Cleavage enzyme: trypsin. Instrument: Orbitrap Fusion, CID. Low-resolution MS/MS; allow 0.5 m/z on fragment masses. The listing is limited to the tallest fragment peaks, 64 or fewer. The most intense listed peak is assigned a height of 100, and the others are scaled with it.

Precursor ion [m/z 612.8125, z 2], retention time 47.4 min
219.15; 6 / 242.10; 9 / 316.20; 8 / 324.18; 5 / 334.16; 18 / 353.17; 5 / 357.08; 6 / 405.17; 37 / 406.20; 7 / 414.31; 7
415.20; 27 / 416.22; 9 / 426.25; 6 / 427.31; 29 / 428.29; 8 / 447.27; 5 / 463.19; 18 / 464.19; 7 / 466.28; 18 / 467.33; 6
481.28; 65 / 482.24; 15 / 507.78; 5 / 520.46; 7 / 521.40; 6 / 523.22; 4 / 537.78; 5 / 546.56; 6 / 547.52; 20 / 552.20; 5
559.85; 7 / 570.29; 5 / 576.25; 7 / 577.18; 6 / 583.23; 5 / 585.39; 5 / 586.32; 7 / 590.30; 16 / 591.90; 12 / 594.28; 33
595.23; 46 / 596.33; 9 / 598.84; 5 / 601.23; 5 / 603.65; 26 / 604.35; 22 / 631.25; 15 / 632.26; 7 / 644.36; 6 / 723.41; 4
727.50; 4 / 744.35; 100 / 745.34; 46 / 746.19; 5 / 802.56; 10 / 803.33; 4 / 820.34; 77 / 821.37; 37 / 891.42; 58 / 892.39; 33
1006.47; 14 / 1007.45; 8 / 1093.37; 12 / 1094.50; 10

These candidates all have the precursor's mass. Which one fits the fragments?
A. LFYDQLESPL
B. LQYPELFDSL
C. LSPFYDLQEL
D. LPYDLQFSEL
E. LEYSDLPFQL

Answer: B
The matched b and y ions number 2 for A, 13 for B, 2 for C, 1 for D and 2 for E.

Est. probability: 0.99
What each peak is:
y2: 219.15
b2: 242.10
y3-H2O: 316.20
y3: 334.16
b3: 405.17
b3 iso1: 406.20
y4-H2O: 463.19
y4: 481.28
y4 iso1: 482.24
y5-H2O: 576.25
y5: 594.28
p-H2O++: 603.65
b5: 631.25
b5 iso1: 632.26
y6: 723.41
b6: 744.35
b6 iso1: 745.34
y7: 820.34
y7 iso1: 821.37
b7: 891.42
b7 iso1: 892.39
b8: 1006.47
b8 iso1: 1007.45